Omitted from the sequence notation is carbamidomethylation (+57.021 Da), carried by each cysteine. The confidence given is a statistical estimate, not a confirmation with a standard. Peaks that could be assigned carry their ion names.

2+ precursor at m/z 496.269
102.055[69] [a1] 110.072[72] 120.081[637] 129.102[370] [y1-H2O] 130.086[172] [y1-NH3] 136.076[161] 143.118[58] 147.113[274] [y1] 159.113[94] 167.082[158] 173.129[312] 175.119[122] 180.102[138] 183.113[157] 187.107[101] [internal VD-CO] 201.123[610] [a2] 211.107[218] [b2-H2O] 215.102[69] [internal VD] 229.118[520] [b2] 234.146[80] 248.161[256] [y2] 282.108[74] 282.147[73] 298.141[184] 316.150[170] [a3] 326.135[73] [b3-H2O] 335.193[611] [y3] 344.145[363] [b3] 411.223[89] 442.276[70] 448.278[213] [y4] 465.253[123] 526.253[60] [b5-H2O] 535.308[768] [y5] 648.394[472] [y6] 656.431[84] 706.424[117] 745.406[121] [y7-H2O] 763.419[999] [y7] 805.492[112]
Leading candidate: [Formyl]-TVDLSISTK
Certainty: 0.80
Other contenders: T[Formyl]VDLSISTK (0.05)
From protein: ATP synthase subunit 5, mitochondrial (ATP5, P09457)
Residues: 192-200
Taxon: Saccharomyces cerevisiae
Measured neutral mass: 990.523 Da

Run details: The sample under study is from Saccharomyces cerevisiae. Sample conditions: material: mitochondria. The sample was digested using trypsin. Mass spectrometer used: Orbitrap Exploris 480.